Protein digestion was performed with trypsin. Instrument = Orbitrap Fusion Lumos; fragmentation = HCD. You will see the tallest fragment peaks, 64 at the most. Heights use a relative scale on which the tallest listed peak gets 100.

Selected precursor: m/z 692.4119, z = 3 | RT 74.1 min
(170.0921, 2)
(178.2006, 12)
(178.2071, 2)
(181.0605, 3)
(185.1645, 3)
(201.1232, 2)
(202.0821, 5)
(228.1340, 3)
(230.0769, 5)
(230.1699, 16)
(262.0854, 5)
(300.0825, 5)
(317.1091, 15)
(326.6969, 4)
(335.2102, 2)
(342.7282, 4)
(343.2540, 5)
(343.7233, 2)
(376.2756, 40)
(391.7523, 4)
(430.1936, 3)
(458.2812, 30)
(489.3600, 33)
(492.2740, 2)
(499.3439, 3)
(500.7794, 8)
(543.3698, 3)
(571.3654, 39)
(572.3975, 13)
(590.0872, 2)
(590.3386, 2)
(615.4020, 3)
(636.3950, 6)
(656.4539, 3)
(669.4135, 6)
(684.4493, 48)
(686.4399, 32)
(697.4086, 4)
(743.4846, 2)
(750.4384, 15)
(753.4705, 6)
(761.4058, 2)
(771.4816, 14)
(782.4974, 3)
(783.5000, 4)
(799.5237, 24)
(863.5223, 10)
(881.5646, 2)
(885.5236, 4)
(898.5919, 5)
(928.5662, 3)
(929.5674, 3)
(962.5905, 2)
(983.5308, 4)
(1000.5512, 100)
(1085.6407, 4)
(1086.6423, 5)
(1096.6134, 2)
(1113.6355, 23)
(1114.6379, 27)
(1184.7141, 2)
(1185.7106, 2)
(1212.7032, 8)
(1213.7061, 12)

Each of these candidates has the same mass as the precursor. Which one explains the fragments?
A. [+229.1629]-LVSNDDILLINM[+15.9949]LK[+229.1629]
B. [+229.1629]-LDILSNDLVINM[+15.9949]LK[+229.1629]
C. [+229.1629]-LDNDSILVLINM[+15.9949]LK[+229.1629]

The answer is B.

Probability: 0.99
Assignments:
- 201.1232: internal-LS
- 202.0821: internal-SN
- 228.1340: internal-IN
- 230.0769: internal-ND
- 230.1699: tag ion
- 262.0854: internal-NM[+15.9949]
- 317.1091: internal-SND
- 343.2540: b1
- 376.2756: y1
- 430.1936: internal-LSND
- 458.2812: b2
- 489.3600: y2
- 543.3698: a3
- 571.3654: b3
- 572.3975: y3-CH4SO
- 636.3950: y3
- 656.4539: a4
- 684.4493: b4
- 686.4399: y4-CH4SO
- 743.4846: a5
- 750.4384: y4
- 753.4705: b5-H2O
- 771.4816: b5
- 799.5237: y5-CH4SO
- 863.5223: y5
- 885.5236: b6
- 898.5919: y6-CH4SO
- 962.5905: y6
- 983.5308: b7-NH3
- 1000.5512: b7
- 1085.6407: a8
- 1086.6423: a8 isotope
- 1096.6134: b8-NH3
- 1113.6355: b8
- 1114.6379: b8 isotope
- 1184.7141: a9
- 1185.7106: a9 isotope
- 1212.7032: b9
- 1213.7061: b9 isotope